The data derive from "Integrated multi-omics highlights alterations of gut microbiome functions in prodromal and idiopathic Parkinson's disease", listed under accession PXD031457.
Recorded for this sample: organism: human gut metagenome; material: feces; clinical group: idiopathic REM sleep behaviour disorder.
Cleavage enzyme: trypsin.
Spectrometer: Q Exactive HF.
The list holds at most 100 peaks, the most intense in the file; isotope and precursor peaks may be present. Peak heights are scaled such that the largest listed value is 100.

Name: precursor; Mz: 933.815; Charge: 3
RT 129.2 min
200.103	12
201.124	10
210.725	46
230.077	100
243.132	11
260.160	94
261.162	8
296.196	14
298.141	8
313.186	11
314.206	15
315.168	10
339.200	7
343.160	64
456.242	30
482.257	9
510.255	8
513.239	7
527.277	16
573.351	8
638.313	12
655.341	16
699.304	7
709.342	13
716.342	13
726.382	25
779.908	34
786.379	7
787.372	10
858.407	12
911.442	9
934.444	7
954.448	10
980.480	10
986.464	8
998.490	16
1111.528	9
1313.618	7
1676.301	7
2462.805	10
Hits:
- NN(+0.98)ILAQAGQSMLAQANQSTQGVLSLLQ, 70%
- N(+0.98)NILAQAGQSMLAQANQSTQGVLSLLQ, 20%
Measured neutral mass: 2798.423 Da
Peak labels (best match):
mz,ion
230.077,b2
260.160,y2
343.160,b3
456.242,b4
726.382,b7
998.490,b10
527.277,b5
655.341,b6
314.206,int(LSL)
296.196,int(LSL-H2O)
709.342,b7-NH3
638.313,b6-NH3
200.103,int(AQ)
313.186,int(LAQ)
243.132,y2-NH3
315.168,a3
201.124,int(LS)
980.480,b10-H2O
1111.528,b11-H2O
911.442,b9
510.255,b5-NH3
261.162,y2 M+1
573.351,y5